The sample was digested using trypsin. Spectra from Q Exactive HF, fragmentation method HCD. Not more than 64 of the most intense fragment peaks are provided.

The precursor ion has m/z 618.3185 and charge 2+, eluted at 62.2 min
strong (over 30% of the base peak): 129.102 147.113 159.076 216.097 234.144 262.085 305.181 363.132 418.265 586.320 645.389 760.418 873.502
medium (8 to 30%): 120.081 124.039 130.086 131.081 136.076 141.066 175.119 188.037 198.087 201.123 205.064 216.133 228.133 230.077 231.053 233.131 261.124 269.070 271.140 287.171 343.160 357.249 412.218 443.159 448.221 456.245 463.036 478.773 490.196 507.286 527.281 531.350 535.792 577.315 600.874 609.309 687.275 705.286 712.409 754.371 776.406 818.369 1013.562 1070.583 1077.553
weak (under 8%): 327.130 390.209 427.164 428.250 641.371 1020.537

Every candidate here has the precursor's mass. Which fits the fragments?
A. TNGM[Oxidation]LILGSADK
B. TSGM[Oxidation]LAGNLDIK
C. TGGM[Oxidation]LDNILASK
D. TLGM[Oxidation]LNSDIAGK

Final answer: C, TGGM[Oxidation]LDNILASK.

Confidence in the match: firm, 99%
Assignments: y1-H2O (129.102), y1-NH3 (130.086), a2 (131.081), b2-H2O (141.066), y1 (147.113), b2 (159.076), b3-H2O (198.087), int. GM[Oxidation] (205.064), b3 (216.097), y2-H2O (216.133), int. NI (228.133), int. DN (230.077), int. M[Oxidation]L-CO (233.131), y2 (234.144), int. M[Oxidation]L (261.124), int. GGM[Oxidation] (262.085), y3-H2O (287.171), y3 (305.181), int. LDN (343.160), b4 (363.132), b5-CH4SO (412.218), y4 (418.265), y8-H2O^2+ (428.250), int. LDNI (456.245), int. M[Oxidation]LDN (490.196), y5 (531.350), p-CH4SO^2+ (586.320), p-H2O^2+ (609.309), y6 (645.389), b7-H2O (687.275), b7 (705.286), b8-CH4SO (754.371), y7 (760.418), b8 (818.369), y8 (873.502), y10-CH4SO (1013.562), y9 (1020.537), y11-CH4SO (1070.583), y10 (1077.553)